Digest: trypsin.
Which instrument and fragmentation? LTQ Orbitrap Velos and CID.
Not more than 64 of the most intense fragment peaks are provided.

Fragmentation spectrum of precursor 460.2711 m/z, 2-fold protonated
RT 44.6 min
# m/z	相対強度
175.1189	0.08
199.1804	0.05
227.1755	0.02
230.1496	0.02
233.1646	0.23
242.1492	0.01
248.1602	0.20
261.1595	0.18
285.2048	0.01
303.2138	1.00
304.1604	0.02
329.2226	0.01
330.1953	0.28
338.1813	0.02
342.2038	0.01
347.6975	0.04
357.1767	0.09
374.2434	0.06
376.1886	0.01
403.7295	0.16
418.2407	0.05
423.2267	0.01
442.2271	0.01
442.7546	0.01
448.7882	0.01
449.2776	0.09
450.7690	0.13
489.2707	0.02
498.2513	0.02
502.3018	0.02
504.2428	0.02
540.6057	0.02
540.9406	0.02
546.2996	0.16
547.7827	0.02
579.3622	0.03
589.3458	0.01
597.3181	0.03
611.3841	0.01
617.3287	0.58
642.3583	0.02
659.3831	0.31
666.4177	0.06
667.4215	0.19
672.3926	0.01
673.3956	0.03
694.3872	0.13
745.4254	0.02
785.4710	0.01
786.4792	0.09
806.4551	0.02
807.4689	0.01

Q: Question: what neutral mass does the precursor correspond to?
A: M = (m/z − 1.00728) × 2 = 918.528 Da.

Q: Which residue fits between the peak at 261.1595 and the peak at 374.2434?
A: The gap is 113.0839, which matches leucine or isoleucine (L/I), residue mass 113.0841.

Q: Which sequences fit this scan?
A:
  LFIQDKR, confident, 99%

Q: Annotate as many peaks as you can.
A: y1 +R 175.1189, y2 +K 303.2138, y3 +D 418.2407, y4 +Q 546.2996, y5 +I 659.3831, y5++ 330.1953, y6 +F 806.4551, y6++ 403.7295, b2 +LF 261.1595, b3 +I 374.2434, b4 +Q 502.3018, b5 +D 617.3287, b6 +K 745.4254, y2-H2O 285.2048, y5-NH3 642.3583, a2 233.1646, internal IQ 242.1492, internal IQD 357.1767, internal FIQD 504.2428

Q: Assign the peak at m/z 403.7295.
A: m/z 403.7295: y6++, the last 6 residues (FIQDKR), charge 2+.

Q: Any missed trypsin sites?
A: The sequence shows 1: after K6.

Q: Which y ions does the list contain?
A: y1, y2, y3, y4, y5 and y6.

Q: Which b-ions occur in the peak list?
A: b2, b3, b4, b5 and b6.